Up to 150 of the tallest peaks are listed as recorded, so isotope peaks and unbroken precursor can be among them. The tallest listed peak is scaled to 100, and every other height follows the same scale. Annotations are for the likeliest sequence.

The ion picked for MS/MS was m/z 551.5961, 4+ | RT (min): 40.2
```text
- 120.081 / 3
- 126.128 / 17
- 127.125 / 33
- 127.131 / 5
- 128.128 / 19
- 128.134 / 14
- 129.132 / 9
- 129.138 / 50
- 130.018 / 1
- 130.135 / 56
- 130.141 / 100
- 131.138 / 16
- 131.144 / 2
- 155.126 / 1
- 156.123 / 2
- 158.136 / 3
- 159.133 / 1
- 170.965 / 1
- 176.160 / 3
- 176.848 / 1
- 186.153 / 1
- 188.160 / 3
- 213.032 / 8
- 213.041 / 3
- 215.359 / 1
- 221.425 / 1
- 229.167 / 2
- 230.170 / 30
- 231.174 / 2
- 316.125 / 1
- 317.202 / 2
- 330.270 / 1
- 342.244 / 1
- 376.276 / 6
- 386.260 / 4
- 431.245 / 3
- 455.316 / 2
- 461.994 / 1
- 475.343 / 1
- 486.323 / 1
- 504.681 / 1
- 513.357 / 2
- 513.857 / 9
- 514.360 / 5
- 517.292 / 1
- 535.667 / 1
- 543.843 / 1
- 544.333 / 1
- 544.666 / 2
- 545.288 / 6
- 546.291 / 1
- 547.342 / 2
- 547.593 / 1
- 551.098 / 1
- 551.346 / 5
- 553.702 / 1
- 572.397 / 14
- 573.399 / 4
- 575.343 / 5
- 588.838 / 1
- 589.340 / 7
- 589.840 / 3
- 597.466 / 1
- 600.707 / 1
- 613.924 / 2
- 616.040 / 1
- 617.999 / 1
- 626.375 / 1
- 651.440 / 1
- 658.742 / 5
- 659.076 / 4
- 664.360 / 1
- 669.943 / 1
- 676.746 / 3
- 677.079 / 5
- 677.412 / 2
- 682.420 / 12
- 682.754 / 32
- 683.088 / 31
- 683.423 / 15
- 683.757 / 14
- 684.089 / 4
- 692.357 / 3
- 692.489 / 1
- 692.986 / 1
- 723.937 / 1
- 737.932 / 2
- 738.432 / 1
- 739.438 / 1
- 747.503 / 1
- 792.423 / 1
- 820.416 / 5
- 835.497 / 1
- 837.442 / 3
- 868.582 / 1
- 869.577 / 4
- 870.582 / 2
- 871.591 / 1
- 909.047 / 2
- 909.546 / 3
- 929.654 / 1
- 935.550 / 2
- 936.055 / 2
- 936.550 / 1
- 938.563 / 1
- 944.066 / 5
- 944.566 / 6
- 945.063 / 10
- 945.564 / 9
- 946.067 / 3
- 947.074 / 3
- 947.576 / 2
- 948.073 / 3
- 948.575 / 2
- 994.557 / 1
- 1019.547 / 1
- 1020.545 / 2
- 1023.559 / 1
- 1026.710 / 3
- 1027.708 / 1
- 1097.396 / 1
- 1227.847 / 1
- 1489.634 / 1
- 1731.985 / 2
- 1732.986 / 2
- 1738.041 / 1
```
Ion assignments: y1 +K(tmt) (376.28); y2 +V (475.34); y3 +P (572.40); y4 +K(tmt) (929.65); y5 +P (1026.71); y5²⁺ (513.86); y6²⁺ +K(tmt) (692.49); y6³⁺ (461.99); y7³⁺ +Q (504.68); y8³⁺ +F (553.70); b1 +(tmt)-S (317.20); b2 +N (431.25); b3 +N (545.29); b4 +F (692.36); b5 +Q (820.42); b6²⁺ +K(tmt) (589.34); b8³⁺ +PK(tmt) (544.67); a3 (517.29); a4 (664.36); a5 (792.42); p-NH3⁴⁺ (547.34); internal-PK(tmt)PV (651.44); Imm-F (120.08); whole tag (230.17); reporter (126.13); reporter (127.13); reporter (127.13); reporter (128.13); reporter (128.13); reporter (129.13); reporter (129.14); reporter (130.14); reporter (130.14); reporter (131.14); reporter (131.14); whole tag isotope (231.17); y5²⁺ isotope (514.36); b3 isotope (546.29); p-NH3⁴⁺ isotope (547.59); y3 isotope (573.40); b6²⁺ isotope (589.84); y6²⁺ isotope (692.99); y5 isotope (1027.71)
Likeliest peptide: (tmt)-SNNFQK(tmt)PK(tmt)PVK(tmt)
How sure: secure
PTMs: a TMT 6/10/11-plex tag on the N-terminus, a TMT 6/10/11-plex tag on K6, a TMT 6/10/11-plex tag on K8 and a TMT 6/10/11-plex tag on K11 | Theoretical neutral mass: 2202.3660 Da | Matched intensity: 62% | Protein match: Myosin-1 (MYH1, Q8MJV0) | Location: 563-573 | Species: Equus caballus | Observed mass: 2202.355 Da

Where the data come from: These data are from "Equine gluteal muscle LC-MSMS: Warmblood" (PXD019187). Source species: Equus caballus. The sample: strain: Warmblood; material: gluteus medius muscle; mixed groups: myofibrillar myopathy and control horses in one TMT10 set; extract: RIPA buffer protein extract, tryptic peptides. The digestion used trypsin. Analysis was carried out on Q Exactive HF.